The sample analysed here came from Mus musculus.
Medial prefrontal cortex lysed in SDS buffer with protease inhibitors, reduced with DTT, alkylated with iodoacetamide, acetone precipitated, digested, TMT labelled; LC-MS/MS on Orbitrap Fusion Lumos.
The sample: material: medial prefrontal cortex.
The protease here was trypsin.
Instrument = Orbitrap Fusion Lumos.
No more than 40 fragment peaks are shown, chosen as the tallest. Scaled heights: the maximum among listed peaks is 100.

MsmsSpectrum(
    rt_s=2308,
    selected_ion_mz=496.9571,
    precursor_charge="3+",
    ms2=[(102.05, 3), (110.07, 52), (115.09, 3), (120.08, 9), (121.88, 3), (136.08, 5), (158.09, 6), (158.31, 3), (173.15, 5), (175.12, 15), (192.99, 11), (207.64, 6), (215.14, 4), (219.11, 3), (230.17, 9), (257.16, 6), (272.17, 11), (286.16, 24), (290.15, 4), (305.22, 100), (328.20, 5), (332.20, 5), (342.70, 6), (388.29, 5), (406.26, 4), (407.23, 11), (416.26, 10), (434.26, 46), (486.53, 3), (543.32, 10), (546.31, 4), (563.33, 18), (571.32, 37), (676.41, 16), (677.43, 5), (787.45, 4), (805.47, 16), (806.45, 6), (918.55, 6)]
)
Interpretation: [+304.2071]-EHLEIFAAVR (99%)
Modified residues: a TMTpro tag on the N-terminus
Chemical formula: C62[13C]7H110N16[15N]2O18
Matched intensity: 84%
Bond coverage: 7 of 9
Protein match: ABC-type organic anion transporter ABCA8B (Abca8b, Q8K440)
Residues: 1376-1385
Measured neutral mass: 1487.849 Da
Assigned peaks:
- 175.12: y1
- 416.26: y4
- 563.33: y5
- 676.41: y6
- 805.47: y7
- 918.55: y8
- 434.26: b1
- 571.32: b2
- 286.16: b2²⁺
- 342.70: b3²⁺
- 407.23: b4²⁺
- 158.09: y1-NH3
- 257.16: y2-NH3
- 328.20: y3-NH3
- 546.31: y5-NH3
- 787.45: y7-H2O
- 406.26: a1
- 543.32: a2
- 219.11: FA internal
- 290.15: FAA internal
- 332.20: IFA internal
- 102.05: Imm-E
- 110.07: Imm-H
- 120.08: Imm-F
- 305.22: whole tag